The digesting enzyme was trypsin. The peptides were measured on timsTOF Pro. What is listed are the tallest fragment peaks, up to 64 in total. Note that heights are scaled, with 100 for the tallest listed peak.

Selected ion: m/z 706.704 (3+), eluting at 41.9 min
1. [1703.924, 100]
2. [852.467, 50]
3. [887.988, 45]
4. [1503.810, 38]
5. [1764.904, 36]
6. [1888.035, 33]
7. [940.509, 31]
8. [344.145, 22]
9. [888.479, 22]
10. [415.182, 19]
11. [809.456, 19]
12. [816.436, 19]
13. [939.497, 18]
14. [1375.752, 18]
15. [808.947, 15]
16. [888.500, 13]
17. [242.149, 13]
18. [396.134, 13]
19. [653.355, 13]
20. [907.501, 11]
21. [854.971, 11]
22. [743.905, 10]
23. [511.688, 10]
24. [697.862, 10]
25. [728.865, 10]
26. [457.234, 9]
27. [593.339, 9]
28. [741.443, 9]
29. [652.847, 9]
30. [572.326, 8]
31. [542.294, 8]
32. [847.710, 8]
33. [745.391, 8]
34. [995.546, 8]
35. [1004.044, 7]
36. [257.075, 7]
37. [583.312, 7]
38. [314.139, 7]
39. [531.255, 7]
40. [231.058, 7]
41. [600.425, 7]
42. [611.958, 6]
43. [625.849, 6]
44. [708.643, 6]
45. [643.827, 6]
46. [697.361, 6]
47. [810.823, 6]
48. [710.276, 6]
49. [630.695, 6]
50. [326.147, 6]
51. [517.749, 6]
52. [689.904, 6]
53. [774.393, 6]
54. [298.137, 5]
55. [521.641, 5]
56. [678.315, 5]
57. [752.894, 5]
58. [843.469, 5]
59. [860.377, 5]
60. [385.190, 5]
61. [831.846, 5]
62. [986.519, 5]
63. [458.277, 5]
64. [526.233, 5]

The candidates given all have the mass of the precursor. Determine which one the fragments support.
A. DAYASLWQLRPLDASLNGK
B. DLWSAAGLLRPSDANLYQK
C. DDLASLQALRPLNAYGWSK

Candidate C.

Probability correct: 0.99
Peaks accounted for:
  231.058 b2
  242.149 int LQ
  344.145 b3
  415.182 b4
  542.294 b10(2+)
  743.905 y13-NH3(2+)
  808.947 y14(2+)
  843.469 y15-H2O(2+)
  852.467 y15(2+)
  887.988 y16(2+)
  1375.752 y12
  1503.810 y13
  1703.924 y15
  1888.035 y17